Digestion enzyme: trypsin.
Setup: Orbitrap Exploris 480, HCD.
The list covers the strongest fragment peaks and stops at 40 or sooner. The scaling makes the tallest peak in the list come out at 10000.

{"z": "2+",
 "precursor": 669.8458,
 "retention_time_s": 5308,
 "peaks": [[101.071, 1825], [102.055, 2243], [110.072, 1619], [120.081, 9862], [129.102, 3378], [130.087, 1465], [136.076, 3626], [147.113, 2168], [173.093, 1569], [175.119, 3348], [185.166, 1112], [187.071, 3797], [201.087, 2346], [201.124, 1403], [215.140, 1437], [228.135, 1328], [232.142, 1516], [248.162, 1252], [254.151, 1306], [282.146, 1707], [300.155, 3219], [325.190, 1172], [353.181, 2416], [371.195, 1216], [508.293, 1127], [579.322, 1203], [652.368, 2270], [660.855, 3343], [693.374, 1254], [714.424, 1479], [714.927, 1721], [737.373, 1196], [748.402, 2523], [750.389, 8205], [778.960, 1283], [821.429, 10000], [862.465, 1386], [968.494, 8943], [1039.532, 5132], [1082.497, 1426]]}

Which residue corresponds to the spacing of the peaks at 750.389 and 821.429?
Taking the difference yields 71.040, in agreement with alanine (A), residue mass 71.037.

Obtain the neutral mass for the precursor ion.
Multiplying (m/z − 1.00728) by 2 gives a neutral mass of 1337.677 Da.

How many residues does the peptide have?
A total of 13 residues.

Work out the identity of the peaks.
102.055 a1; 120.081 imm(F); 136.076 imm(Y); 175.119 y1; 187.071 b2; 232.142 y2; 282.146 b3-H2O; 300.155 b3; 353.181 b4-H2O; 371.195 b4; 508.293 y4; 579.322 y5; 693.374 y6; 750.389 y7; 821.429 y8; 968.494 y9; 1039.532 y10

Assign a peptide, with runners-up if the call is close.
1. EGLAFAGNAYIGR (99%)

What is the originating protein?
L,D-TPase catalytic domain-containing protein (RL1458, Q1MJA7, Rhizobium johnstonii), residues 96 to 108 (other genes whose proteins hold it: 13).

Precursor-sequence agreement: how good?
The expected m/z is 669.8437, making the error +3.2 ppm.

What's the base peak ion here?
For m/z 821.429, the assignment is y8: the last 8 residues (AGNAYIGR), charge 1+.

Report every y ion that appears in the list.
y1, y2, y4, y5, y6, y7, y8, y9 and y10.